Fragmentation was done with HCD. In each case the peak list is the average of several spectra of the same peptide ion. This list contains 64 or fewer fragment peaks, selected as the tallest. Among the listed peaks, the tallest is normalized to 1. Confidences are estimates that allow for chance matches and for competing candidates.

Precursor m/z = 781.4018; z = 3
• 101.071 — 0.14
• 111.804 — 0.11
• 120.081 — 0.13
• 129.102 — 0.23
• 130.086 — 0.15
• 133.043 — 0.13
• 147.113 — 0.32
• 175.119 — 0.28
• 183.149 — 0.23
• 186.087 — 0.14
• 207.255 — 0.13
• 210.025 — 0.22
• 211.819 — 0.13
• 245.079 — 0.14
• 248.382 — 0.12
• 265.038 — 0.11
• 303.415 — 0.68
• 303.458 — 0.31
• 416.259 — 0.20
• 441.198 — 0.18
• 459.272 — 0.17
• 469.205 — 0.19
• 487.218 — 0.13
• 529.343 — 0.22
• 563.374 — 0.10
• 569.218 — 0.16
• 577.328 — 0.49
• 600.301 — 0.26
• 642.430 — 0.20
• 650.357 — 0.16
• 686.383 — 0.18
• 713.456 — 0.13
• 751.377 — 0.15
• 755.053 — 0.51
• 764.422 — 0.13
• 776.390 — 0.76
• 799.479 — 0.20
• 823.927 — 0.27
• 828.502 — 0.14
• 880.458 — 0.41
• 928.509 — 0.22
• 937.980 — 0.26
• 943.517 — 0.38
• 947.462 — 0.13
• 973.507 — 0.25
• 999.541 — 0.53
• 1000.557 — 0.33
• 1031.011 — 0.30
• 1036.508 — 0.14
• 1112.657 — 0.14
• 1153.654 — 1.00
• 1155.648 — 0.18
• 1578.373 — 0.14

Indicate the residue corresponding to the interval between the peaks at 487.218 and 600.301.
Between the peaks lies a gap of 113.083, matching leucine or isoleucine (L/I), for which the residue mass is 113.084.

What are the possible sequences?
  EAQSAIMTDEIPLDDALLQLR (99%)

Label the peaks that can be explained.
1153.654 is y10+, 577.328 is y10++, 943.517 is y8+, 175.119 is y1+, 600.301 is b6+, 529.343 is y4+, 928.509 is y16++, 642.430 is y5+, 416.259 is y3+, 469.205 is b5-H2O+, 441.198 is PLDD internal, 828.502 is y7+, 101.071 is immonium Q, 713.456 is y6+, 487.218 is b5+

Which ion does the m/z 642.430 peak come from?
That's y5+ at m/z 642.430, in other words the last 5 residues (LLQLR), charge 1+.

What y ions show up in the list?
y1, y3, y4, y5, y6, y7, y8, y10 and y16.

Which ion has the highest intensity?
m/z 1153.654: y10+, the last 10 residues (PLDDALLQLR), charge 1+.

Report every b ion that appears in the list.
b5 and b6.